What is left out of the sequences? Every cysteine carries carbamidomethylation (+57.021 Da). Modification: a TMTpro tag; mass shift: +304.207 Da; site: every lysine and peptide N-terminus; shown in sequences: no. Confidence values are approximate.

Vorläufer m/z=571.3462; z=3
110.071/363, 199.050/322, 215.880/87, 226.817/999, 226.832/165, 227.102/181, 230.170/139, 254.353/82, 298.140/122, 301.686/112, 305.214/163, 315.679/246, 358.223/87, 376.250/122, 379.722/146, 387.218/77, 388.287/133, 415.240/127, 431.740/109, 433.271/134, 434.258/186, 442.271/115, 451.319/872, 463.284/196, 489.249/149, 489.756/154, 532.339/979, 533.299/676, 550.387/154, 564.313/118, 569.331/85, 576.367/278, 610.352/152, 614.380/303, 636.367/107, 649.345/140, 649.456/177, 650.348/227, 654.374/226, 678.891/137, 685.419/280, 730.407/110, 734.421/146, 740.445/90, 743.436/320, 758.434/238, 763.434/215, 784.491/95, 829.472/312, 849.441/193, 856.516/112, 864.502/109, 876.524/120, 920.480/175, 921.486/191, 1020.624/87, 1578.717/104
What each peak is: y_1 +K 451.32, y_2 +Y 614.38, y_3 +A 685.42, y_4 +V 784.49, b_1 +A 376.25, b_2 +G 433.27, b_3 +V 532.34, b_5 +PE 758.43, b_6 +A 829.47, prec 2+ 856.52, PEA internal 298.14, tag ion 305.21
Candidates:
#1 AGVPEAVVAYK (99%)
Modifications: only the fixed ones | Formula: C67[13C]14H132N14[15N]4O21 | Theoretical neutral mass: 1711.0166 Da | Bond coverage: 9 of 10 | Taxon: Bdellovibrio bacteriovorus | Measured neutral mass: 1711.017 Da
Looks chimeric with: FTTHADFVLAER (3+), giving b_3 654.37, y_6 734.42, y_7 849.44, y_8 920.48

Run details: The biological material was derived from Bdellovibrio bacteriovorus HD100. Experimental condition: strain: HD100 and K-12 MG1655; material: cell pellet; genotype: wild type; medium: Ca/HEPES buffer. The peptides result from digestion with trypsin. The peptides were measured on Orbitrap Fusion Lumos.